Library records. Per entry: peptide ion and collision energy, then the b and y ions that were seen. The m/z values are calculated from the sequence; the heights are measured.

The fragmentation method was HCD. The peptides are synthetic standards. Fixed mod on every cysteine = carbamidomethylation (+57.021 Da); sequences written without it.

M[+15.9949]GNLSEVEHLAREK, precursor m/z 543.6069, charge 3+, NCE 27
147.113  220 (y1)
205.064  271 (b2)
319.107  169 (b3)
377.222  152 (y6++)
432.191  68 (b4)
432.257  34 (y3)
441.743  85 (y7++)
491.277  203 (y8++)
503.294  169 (y4)
555.799  220 (y9++)
599.315  999 (y10++)
616.378  135 (y5)
655.857  559 (y11++)
712.878  406 (y12++)
741.389  745 (y13++)
753.437  85 (y6)
882.479  68 (y7)

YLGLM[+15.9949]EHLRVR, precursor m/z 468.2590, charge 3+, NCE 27
175.119  20 (y1)
277.155  60 (b2)
334.176  10 (b3)
340.719  20 (y5++)
478.758  30 (y7++)
535.300  30 (y8++)
563.811  999 (y9++)
620.353  210 (y10++)

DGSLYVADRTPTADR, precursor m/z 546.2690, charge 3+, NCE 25
173.056  60 (b2)
175.119  30 (y1)
260.088  200 (b3)
280.145  30 (y5++)
373.172  50 (b4)
408.720  40 (y7++)
466.233  70 (y8++)
501.752  340 (y9++)
536.235  40 (b5)
551.286  659 (y10++)
559.283  60 (y5)
632.818  999 (y11++)
689.360  250 (y12++)
732.876  90 (y13++)

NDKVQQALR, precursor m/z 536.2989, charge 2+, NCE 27
175.119  220 (y1)
230.077  130 (b2)
288.203  70 (y2)
358.172  190 (b3)
359.240  110 (y3)
421.764  869 (y7++)
457.241  400 (b4)
479.277  350 (y8++)
487.299  230 (y4)
585.299  80 (b5)
615.357  999 (y5)
713.358  30 (b6)
714.426  949 (y6)
784.395  20 (b7)
842.521  160 (y7)
897.479  70 (b8)

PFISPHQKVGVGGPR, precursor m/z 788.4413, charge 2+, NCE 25
245.128  480 (b2)
358.213  360 (b3)
386.215  230 (y4)
445.245  400 (b4)
517.793  250 (b9++)
542.305  410 (y6)
566.323  509 (y11++)
609.839  949 (y12++)
641.373  170 (y7)
666.381  899 (y13++)
739.915  210 (y14++)
897.526  150 (y9)
935.510  180 (b8)
1034.585  160 (y10)
1131.638  999 (y11)
1218.670  529 (y12)

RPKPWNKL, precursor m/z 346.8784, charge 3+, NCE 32
132.102  310 (y1)
240.158  70 (b4++)
254.161  999 (b2)
260.197  160 (y2)
329.190  70 (y5++)
333.198  120 (b5++)
374.240  150 (y3)
382.256  669 (b3)
390.219  80 (b6++)
454.267  80 (b7++)
560.319  140 (y4)
657.372  130 (y5)
665.388  210 (b5)
779.431  260 (b6)

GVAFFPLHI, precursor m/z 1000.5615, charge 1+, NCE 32
157.097  30 (b2)
228.134  240 (b3)
269.161  989 (y2)
375.203  150 (b4)
382.245  80 (y3)
479.298  999 (y4)
522.271  70 (b5)
619.324  50 (b6)
626.366  200 (y5)
732.408  50 (b7)
773.434  60 (y6)
844.472  70 (y7)
869.467  180 (b8)